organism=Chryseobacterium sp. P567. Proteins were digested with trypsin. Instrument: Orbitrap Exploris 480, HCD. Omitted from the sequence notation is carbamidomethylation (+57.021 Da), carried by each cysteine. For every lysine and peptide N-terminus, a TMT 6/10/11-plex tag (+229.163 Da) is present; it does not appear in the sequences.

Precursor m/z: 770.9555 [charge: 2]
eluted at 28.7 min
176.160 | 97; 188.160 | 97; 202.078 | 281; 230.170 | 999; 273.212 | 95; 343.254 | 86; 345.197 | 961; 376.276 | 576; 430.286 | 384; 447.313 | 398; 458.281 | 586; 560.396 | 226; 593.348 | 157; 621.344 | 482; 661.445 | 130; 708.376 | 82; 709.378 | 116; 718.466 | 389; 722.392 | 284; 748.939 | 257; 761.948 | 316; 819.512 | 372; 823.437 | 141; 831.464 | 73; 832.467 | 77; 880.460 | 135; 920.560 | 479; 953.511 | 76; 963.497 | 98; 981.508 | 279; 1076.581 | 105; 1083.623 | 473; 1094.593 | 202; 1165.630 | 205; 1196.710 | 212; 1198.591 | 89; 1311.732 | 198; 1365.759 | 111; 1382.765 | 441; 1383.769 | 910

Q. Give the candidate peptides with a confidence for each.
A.
1. DIYTTGTLAK - very strong

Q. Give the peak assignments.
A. 376.276 y1, 447.313 y2, 560.396 y3, 661.445 y4, 718.466 y5, 819.512 y6, 920.560 y7, 1083.623 y8, 1196.710 y9, 345.197 b1, 458.281 b2, 621.344 b3, 722.392 b4, 823.437 b5, 880.460 b6, 981.508 b7, 1094.593 b8, 1165.630 b9, 963.497 b7-H2O, 1076.581 b8-H2O, 430.286 a2, 593.348 a3, 953.511 a7, 761.948 p-H2O(2+), 230.170 whole tag

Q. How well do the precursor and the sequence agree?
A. Expected m/z 770.9530; deviation +3.3 ppm.

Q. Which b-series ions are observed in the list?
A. b1, b2, b3, b4, b5, b6, b7, b8 and b9.